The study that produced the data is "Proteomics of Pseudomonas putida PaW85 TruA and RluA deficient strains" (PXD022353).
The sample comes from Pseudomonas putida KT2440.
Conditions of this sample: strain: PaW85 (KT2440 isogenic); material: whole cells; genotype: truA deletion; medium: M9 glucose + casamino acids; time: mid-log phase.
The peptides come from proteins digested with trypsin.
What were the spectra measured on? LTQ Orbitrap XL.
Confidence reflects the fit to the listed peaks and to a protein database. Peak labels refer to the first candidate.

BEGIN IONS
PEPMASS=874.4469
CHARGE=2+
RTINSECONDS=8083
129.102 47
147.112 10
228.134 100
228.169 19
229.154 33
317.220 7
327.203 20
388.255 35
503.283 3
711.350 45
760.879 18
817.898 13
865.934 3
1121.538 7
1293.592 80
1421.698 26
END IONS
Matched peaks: 228.134 (b2), 1293.592 (y12), 129.102 (y1-H2O), 711.350 (y13^2), 388.255 (y4), 1421.698 (y13), 327.203 (b3), 228.169 (internal-VK), 760.879 (y14^2), 817.898 (y15^2), 147.112 (y1), 317.220 (y3), 1121.538 (y10), 503.283 (y5), 865.934 (precursor-NH3^2)
Rank 1: INVKGDFNDEIDAGLK (50%); INVKGDFNDEIDAGIK (50%)
I/L variants: identical fragment masses.